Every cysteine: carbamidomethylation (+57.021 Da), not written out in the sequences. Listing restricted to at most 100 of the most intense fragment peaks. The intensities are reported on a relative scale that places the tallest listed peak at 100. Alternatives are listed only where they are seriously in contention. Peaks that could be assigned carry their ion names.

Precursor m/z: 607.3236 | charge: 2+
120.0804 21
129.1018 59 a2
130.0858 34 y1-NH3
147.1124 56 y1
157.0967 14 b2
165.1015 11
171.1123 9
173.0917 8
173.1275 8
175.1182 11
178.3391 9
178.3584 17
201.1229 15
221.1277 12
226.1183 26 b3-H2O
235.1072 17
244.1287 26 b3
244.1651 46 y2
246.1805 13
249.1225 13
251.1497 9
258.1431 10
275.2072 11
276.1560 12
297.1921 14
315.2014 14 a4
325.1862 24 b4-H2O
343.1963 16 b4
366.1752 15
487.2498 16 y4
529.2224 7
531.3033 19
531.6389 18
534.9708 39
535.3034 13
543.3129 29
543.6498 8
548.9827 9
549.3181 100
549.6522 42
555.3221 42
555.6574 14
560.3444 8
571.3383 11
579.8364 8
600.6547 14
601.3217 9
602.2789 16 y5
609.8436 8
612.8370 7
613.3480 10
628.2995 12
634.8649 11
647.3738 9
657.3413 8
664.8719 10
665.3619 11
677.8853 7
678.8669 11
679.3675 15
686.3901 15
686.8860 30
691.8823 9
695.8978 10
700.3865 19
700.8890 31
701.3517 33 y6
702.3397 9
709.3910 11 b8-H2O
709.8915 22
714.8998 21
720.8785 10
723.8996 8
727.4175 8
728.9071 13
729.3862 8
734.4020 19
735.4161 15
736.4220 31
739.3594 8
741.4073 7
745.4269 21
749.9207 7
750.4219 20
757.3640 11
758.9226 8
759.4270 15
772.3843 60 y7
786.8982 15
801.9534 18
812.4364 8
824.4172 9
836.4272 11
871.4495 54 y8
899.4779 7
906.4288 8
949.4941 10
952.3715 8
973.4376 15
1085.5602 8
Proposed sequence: VGSVVAVDQDPK (99%)
Chemical formula: C52H88N14O19 | Monoisotopic mass: 1212.6350 Da | Precursor mass error: -2.0 ppm | Explained intensity: 29% | Bonds covered: 9 of 11 | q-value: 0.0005 | Measured neutral mass: 1212.633 Da | Termini: one end was not made by the enzyme | Stretches of unproven order: V1-G2, Q9-D10

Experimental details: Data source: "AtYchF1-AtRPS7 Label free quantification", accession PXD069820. The sample is from Arabidopsis thaliana. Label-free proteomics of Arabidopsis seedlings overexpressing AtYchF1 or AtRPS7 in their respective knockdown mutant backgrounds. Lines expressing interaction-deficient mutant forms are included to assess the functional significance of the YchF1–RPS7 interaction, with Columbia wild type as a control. Sample conditions: material: whole seedlings; time: 11 days old. The proteins underwent trypsin digestion. Acquired on Orbitrap Fusion Lumos with HCD.